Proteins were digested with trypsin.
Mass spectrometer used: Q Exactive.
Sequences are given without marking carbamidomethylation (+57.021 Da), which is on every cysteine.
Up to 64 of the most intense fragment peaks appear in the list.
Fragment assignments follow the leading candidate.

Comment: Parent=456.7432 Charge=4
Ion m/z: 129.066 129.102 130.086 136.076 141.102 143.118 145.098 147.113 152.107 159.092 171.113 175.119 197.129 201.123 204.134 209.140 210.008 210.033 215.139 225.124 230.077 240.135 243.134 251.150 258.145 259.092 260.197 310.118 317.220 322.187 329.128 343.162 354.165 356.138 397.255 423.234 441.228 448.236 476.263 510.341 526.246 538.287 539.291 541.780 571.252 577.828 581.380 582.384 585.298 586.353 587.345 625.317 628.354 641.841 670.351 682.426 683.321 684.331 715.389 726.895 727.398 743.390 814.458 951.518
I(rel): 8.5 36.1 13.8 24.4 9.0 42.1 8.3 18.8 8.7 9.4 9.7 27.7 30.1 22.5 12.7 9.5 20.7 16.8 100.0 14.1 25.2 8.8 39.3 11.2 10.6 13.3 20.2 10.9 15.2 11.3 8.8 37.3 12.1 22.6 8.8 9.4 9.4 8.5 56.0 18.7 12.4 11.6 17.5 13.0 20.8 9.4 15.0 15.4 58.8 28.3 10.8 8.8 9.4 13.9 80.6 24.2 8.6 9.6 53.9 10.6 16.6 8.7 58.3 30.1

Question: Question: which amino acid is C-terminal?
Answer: Arginine, symbol R.

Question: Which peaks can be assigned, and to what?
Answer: 143.118 is int LG-CO, 159.092 is imm(W), 171.113 is int LG, 175.119 is y1, 201.123 is int LS, 215.139 is a2, 225.124 is b2-H2O, 240.135 is int EK-H2O, 243.134 is b2, 258.145 is int EK, 259.092 is int EE, 354.165 is b3-H2O, 356.138 is int SMH, 441.228 is y3-NH3, 476.263 is y7²⁺, 541.780 is y8²⁺, 585.298 is y9²⁺, 641.841 is y10²⁺, 670.351 is y11²⁺, 715.389 is y5, 726.895 is y12²⁺, 727.398 is y12²⁺ M+1, 814.458 is y6, 951.518 is y7

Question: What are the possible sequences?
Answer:
  LEELGLSMHVEKPWR (secure)

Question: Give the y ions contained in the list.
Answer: y1, y5, y6, y7, y8, y9, y10, y11 and y12.

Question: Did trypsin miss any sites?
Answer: The peptide contains none.